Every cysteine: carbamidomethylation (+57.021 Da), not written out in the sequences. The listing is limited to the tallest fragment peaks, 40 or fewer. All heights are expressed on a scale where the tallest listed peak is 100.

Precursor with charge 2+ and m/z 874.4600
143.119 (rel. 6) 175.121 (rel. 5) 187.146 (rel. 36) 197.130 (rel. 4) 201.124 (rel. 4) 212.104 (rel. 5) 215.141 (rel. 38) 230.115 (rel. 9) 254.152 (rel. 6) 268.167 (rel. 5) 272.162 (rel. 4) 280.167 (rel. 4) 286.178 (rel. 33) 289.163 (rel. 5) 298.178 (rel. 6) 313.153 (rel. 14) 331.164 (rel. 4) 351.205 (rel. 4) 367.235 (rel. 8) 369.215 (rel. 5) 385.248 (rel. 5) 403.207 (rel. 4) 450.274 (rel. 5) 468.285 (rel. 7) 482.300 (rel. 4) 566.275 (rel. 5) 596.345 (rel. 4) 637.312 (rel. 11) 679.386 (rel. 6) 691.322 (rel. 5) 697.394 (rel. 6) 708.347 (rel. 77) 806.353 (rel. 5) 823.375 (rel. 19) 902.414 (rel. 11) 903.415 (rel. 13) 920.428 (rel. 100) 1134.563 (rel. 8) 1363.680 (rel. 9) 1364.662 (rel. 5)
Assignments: y(8)+ at 920.428, y(6)+ at 708.347, b(2)+ at 215.141, a(2)+ at 187.146, b(3)+ at 286.178, y(7)+ at 823.375, int TQT-H2O at 313.153, y(5)+ at 637.312, int TQ at 230.115, y(12)+ at 1363.680, y(10)+ at 1134.563, b(4)-H2O+ at 367.235, b(5)-H2O+ at 468.285, int AVT-H2O at 254.152, b(7)-H2O+ at 697.394, b(4)+ at 385.248, y(4)+ at 566.275, y(1)+ at 175.121, y(7)-NH3+ at 806.353, y(6)-NH3+ at 691.322, b(3)-H2O+ at 268.167, int TQ-H2O at 212.104, y(2)+ at 289.163, y(3)+ at 403.207, b(2)-H2O+ at 197.130, int TQT at 331.164, int AVT at 272.162, b(6)-H2O+ at 596.345, int VT at 201.124
Likeliest peptide: TIAVTQTLPN[Deamidated]AAYNNR, probability 99%
PTMs: deamidation on N10
Formula: C75H122N22O26
Calculated monoisotopic mass: 1746.8901 Da
Cleavages seen: 12 of 15
Protein match: Olfactomedin-4 (OLFM4, Q6UX06)
Location: 357-372
Species: Homo sapiens
Residues the ladder does not order: T1-I2, T5-Q6, T7-L8

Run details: Sample origin: Homo sapiens. Fragmented using HCD.